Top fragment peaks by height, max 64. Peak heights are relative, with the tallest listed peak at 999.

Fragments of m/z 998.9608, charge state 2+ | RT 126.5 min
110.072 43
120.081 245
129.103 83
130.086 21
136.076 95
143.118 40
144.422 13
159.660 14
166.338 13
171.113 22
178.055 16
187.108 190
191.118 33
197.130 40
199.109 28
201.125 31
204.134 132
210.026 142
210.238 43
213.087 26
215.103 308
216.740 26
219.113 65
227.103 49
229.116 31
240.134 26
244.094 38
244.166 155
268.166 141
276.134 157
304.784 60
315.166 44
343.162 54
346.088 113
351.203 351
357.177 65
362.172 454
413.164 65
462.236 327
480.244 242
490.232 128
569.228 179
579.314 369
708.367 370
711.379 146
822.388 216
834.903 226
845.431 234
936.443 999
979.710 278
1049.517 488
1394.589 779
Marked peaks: 204.134 (y2); 351.203 (y3); 480.244 (y4); 579.314 (y5); 936.443 (y8); 1049.517 (y9); 215.103 (b2); 362.172 (b3); 490.232 (b5); 129.103 (y1-H2O); 130.086 (y1-NH3); 462.236 (y4-H2O); 187.108 (a2); 143.118 (GI-CO internal); 171.113 (GI internal); 191.118 (FA-CO internal); 201.125 (ID-CO internal); 219.113 (FA internal); 229.116 (ID internal); 244.094 (DQ internal); 276.134 (FAG internal); 343.162 (DIN internal); 346.088 (DDD internal); 357.177 (QVE internal); 120.081 (imm. F)
What it could be: {"DVFAGIDDDINDQVEFGK": "99%"}
Precursor mass error: +0.4 ppm; Matched intensity: 59%; Bonds covered: 9 of 17; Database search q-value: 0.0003; Protein: Photosystem II CP47 reaction center protein (psbB, P37255); Protein's organism: Chlamydomonas reinhardtii; Neutral mass: 1995.907 Da; Residues whose order the peaks leave open: D1-V2, A4-G5, I6-D9, N11-Q13, G17-K18

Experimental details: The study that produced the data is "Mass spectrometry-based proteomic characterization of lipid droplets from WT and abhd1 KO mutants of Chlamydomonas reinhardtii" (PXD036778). Organism(s): Chlamydomonas reinhardtii. Lipid droplets were isolated from nitrogen-starved Chlamydomonas reinhardtii wild type and two abhd1 insertional knockout mutants. Label-free proteomics compares the LD protein composition between the mutants and wild type, with three replicates each. Proteins were cut into peptides with trypsin. Data acquired on Q Exactive HF.